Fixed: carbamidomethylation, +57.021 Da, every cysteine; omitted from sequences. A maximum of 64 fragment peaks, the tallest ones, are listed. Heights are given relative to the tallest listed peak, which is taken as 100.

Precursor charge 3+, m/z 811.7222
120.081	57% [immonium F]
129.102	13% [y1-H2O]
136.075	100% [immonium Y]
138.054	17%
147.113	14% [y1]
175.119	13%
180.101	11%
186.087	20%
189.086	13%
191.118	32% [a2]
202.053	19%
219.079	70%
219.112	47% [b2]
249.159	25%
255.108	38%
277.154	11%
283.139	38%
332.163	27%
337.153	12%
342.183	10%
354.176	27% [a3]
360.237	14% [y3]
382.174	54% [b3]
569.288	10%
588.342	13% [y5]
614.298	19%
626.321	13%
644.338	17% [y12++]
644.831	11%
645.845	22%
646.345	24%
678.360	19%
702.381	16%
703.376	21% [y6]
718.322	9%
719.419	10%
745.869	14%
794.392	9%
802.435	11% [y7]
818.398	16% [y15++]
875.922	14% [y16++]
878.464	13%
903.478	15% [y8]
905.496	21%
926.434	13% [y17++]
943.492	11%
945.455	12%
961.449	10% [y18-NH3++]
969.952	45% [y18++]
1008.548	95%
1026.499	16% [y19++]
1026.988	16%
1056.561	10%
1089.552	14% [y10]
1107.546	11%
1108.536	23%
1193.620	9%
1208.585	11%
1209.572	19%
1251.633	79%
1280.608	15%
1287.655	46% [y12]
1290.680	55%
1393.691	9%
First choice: FAYLSTDFSNPTGETVDLDGRK, very strong, 99%
Formula: C107H161N27O38; Theoretical neutral mass: 2432.1496 Da; Order taken from the database: F1-A2, F8-N10, P11-T12, G13-E14, L18-D19, G20-R21
Likely co-fragmented peptide: AM[Oxidation]LPGQPVGGGFFTVK [z=2] - b2 219.079, b3 332.163, b6 614.298, y10 1008.548, y13 1290.680

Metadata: The digestion used trypsin. The peptide ions were fragmented by HCD; the mass spectrometer was Orbitrap Exploris 480.